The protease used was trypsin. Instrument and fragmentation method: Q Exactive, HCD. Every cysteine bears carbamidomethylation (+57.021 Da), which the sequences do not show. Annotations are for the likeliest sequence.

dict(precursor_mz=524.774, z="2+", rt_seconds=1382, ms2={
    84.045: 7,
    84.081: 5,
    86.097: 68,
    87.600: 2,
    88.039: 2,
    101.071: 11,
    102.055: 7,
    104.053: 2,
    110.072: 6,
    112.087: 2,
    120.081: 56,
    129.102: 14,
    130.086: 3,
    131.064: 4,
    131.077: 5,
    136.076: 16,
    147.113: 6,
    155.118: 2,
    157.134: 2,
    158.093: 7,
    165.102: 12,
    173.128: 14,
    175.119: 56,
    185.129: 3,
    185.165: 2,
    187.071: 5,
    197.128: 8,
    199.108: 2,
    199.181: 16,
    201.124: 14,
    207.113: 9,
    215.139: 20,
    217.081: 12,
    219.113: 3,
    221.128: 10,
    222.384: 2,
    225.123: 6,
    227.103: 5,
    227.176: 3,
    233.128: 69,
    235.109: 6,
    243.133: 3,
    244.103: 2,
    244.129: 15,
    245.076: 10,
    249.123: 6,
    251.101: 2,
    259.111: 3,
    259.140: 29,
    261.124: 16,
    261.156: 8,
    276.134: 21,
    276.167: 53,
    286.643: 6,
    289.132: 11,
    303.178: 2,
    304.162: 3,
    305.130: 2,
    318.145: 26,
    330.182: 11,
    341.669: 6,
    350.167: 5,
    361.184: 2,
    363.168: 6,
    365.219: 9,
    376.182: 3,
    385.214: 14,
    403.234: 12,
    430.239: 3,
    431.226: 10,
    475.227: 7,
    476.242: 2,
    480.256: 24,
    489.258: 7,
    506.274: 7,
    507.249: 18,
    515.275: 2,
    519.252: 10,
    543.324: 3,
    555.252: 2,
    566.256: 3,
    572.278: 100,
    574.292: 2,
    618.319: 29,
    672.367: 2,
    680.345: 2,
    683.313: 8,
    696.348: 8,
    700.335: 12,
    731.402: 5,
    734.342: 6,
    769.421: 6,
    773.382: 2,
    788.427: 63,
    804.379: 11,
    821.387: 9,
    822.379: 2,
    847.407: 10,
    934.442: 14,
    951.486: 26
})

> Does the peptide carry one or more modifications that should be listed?
Negative.

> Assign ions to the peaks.
y1 +R 175.119
y2 +T 276.167
y4 +QD 519.252
y5 +V 618.319
y6 +I 731.402
y7 +G 788.427
y8 +Y 951.486
y8(2+) 476.242
b2 +PY 261.124
b3 +G 318.145
b4 +I 431.226
b7 +VQD 773.382
y1-NH3 158.093
y2-NH3 259.140
a2 233.128
a4 403.234
int(DT) 217.081
imm Q-NH3 84.045
imm L/I 86.097
imm D 88.039
imm Q 101.071
imm R-NH3 112.087
imm Y 136.076

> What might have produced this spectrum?
PYGIVQDTR
Chance of being right: 0.99

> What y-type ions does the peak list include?
y1, y2, y4, y5, y6, y7 and y8.

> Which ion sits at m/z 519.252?
That's y4 at m/z 519.252, in other words the last 4 residues (QDTR), charge 1+.

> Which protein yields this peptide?
Tr-type G domain-containing protein (PSYICH_LOCUS7220, A0A9P0CXX5), residues 817 to 825.